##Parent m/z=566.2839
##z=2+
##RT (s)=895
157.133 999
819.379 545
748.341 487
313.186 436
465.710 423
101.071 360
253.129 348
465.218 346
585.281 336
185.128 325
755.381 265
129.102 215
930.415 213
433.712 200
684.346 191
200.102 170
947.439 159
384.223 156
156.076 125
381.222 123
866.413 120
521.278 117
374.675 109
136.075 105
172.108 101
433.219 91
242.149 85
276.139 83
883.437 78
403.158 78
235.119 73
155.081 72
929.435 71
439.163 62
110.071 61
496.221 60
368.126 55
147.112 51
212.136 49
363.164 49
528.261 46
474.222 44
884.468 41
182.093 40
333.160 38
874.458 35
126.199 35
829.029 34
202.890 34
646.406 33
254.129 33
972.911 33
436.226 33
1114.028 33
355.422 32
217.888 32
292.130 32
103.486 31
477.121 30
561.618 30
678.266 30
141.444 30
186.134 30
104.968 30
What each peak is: 156.076 is y1, 253.129 is y2, 381.222 is y3, 528.261 is y4, 585.281 is y5, 748.341 is y6, 374.675 is y6²⁺, 819.379 is y7, 947.439 is y8, 474.222 is y8²⁺, 185.128 is b2, 313.186 is b3, 384.223 is b4, 235.119 is y2-H2O, 521.278 is y5-CH4SO, 684.346 is y6-CH4SO, 755.381 is y7-CH4SO, 883.437 is y8-CH4SO, 930.415 is y8-NH3, 465.710 is y8-NH3²⁺, 157.133 is a2, 172.108 is internal QA-CO, 200.102 is internal QA, 242.149 is internal IQ, 276.139 is internal M[Oxidation]K, 292.130 is internal AYG, 333.160 is internal GM[Oxidation]K, 363.164 is internal QAY, 368.126 is internal YGM[Oxidation], 439.163 is internal AYGM[Oxidation], 496.221 is internal YGM[Oxidation]K, 101.071 is imm. Q, 110.071 is imm. H, 136.075 is imm. Y, 186.134 is b2 iso1
Possible sequences:
  AIQAYGM[Oxidation]KPH - secure
PTMs: oxidation on M7; Chemical formula: C50H78N14O14S; Theoretical neutral mass: 1130.5543 Da; Intensity explained: 78%; From protein: Calponin-3 (CNN3, Q15417); Position in protein: 92-101; Taxon: Homo sapiens; Precursor neutral mass: 1130.553 Da

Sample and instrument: Sample species: Homo sapiens. Peptides were fragmented with HCD.